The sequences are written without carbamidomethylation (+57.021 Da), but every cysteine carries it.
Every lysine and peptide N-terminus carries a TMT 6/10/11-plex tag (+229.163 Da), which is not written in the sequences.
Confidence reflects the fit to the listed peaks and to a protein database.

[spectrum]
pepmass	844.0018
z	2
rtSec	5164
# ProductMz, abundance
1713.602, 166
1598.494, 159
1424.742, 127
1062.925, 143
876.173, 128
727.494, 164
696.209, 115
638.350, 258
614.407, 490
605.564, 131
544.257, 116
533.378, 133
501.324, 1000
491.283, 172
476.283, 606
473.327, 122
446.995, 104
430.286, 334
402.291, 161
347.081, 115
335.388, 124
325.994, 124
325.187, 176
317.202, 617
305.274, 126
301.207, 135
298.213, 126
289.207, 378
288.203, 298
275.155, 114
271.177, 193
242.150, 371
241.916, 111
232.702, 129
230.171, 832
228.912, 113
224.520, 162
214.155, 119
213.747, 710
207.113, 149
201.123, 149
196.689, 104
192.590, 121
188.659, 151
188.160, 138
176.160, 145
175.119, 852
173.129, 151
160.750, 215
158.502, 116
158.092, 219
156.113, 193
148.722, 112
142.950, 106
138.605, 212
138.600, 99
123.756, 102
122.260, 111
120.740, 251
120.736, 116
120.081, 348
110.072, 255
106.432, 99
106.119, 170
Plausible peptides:
#1 SIAILQQIDTSIR | 99%
Modified residues: only the fixed ones
Elemental formula: C71[13C]4H132N19[15N]O23
Theoretical neutral mass: 1685.9879 Da
Precursor error: +0.7 ppm
Share of listed intensity explained: 44%
Order not fixed by the main ion series: Q6-D9, T10-S11
Peak assignments:
501.324  b_3
175.119  y_1
230.171  tag ion
317.202  b_1
476.283  y_4
614.407  b_4
289.207  a_1
430.286  b_2
288.203  y_2
158.092  y_1-NH3
271.177  y_2-NH3
727.494  b_5
402.291  a_2
298.213  internal-IAI
473.327  a_3

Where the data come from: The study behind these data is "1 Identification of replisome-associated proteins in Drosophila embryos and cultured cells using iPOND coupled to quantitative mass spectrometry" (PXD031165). The sample is from Drosophila melanogaster. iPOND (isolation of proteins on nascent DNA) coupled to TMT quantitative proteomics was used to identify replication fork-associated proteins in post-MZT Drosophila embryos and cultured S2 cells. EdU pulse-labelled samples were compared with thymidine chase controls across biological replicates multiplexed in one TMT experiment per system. The protease used was trypsin. Fragmentation technique: HCD.